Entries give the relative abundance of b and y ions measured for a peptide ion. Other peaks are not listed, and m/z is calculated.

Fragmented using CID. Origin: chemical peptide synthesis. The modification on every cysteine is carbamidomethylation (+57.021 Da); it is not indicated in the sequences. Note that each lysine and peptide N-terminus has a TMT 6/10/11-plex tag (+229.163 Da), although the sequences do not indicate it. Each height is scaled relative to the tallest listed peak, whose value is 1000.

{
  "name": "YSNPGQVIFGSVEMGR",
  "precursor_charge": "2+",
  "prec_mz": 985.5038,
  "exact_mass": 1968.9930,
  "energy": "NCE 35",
  "ms2": [[1376.70,1000,"y13"],[594.31,540,"b3"],[876.44,360,"b6"],[882.41,350,"y8"],[1088.59,300,"b8"],[1577.77,260,"y15"],[995.50,240,"y9"],[735.35,220,"y7"],[1094.57,210,"y10"],[393.23,190,"b1"],[480.27,170,"b2"],[975.51,170,"b7"],[1235.66,140,"b9"],[1279.65,140,"y12"],[1490.74,140,"y14"],[363.18,100,"y3"],[1607.83,100,"b13"],[748.38,90,"b5"],[1222.62,90,"y11"],[678.32,60,"y6"],[691.36,60,"b4"],[1379.72,60,"b11"],[1795.89,50,"b15"],[492.22,40,"y4"],[591.29,40,"y5"],[1292.68,40,"b10"],[547.79,30,"y10²⁺"],[1478.78,30,"b12"],[789.39,20,"y15²⁺"],[611.82,10,"y11²⁺"],[688.85,10,"y13²⁺"],[1738.87,10,"b14"]]
}

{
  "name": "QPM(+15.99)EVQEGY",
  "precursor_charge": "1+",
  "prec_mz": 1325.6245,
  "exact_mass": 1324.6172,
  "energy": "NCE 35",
  "ms2": [[968.40,1000,"y8"],[1087.53,740,"b7"],[830.43,380,"b5"],[958.49,310,"b6"],[1144.55,250,"b8"],[731.36,240,"b4"],[602.32,30,"b3"],[455.28,20,"b2"],[496.20,20,"y4"],[724.31,20,"y6"],[595.27,10,"y5"]]
}

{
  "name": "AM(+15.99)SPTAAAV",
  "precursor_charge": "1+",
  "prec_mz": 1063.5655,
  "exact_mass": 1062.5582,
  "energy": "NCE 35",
  "ms2": [[946.49,1000,"b8"],[875.45,970,"b7"],[804.41,520,"b6"],[535.27,200,"b3"],[733.38,130,"b5"],[448.24,90,"b2"],[529.30,50,"y6"],[301.21,20,"b1"],[616.33,20,"y7"],[763.37,20,"y8"],[331.20,10,"y4"]]
}

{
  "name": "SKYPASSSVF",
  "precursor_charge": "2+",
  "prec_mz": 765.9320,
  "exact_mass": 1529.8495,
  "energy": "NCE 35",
  "ms2": [[683.39,1000,"b9²⁺"],[633.86,990,"b8²⁺"],[674.46,680,"b2"],[590.34,230,"b7²⁺"],[546.83,130,"b6²⁺"],[503.31,110,"b5²⁺"],[837.52,110,"b3"],[694.34,70,"y7"],[1005.61,30,"b5"],[857.40,20,"y8"],[1092.65,20,"b6"],[1214.66,20,"y9"],[1266.71,20,"b8"],[317.20,10,"b1"],[526.25,10,"y5"]]
}

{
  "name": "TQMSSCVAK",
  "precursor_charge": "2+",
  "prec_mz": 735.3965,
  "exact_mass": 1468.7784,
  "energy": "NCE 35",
  "ms2": [[880.48,1000,"y6"],[376.28,920,"y1"],[447.31,760,"y2"],[590.32,610,"b3"],[1023.48,610,"b7"],[1094.52,560,"b8"],[793.44,530,"y5"],[1011.52,520,"y7"],[459.28,510,"b2"],[677.35,470,"b4"],[706.41,400,"y4"],[924.41,400,"b6"],[1139.58,400,"y8"],[546.38,370,"y3"],[331.22,320,"b1"],[764.38,140,"b5"],[570.29,110,"y8²⁺"],[353.71,20,"y4²⁺"],[397.23,20,"y5²⁺"],[506.26,20,"y7²⁺"]]
}

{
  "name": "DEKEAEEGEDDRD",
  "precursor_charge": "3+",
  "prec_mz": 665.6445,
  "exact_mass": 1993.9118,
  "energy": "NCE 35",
  "ms2": [[795.88,1000,"b10²⁺"],[649.24,760,"y5"],[645.33,570,"b7²⁺"],[853.39,310,"b11²⁺"],[405.17,250,"y3"],[580.81,230,"b6²⁺"],[738.37,130,"b9²⁺"],[290.15,120,"y2"],[516.29,120,"b5²⁺"],[520.20,110,"y4"],[480.77,90,"b4²⁺"],[582.72,80,"y10²⁺"],[825.87,70,"y12²⁺"],[474.24,60,"b2"],[345.20,50,"b1"],[706.26,50,"y6"],[1035.39,50,"y9"],[761.35,40,"y11²⁺"],[835.31,40,"y7"],[418.16,30,"y7²⁺"],[831.50,30,"b3"],[518.20,20,"y9²⁺"],[673.85,20,"b8²⁺"],[960.54,20,"b4"],[964.35,20,"y8"],[353.64,10,"y6²⁺"],[416.25,10,"b3²⁺"],[931.44,10,"b12²⁺"],[1160.62,10,"b6"]]
}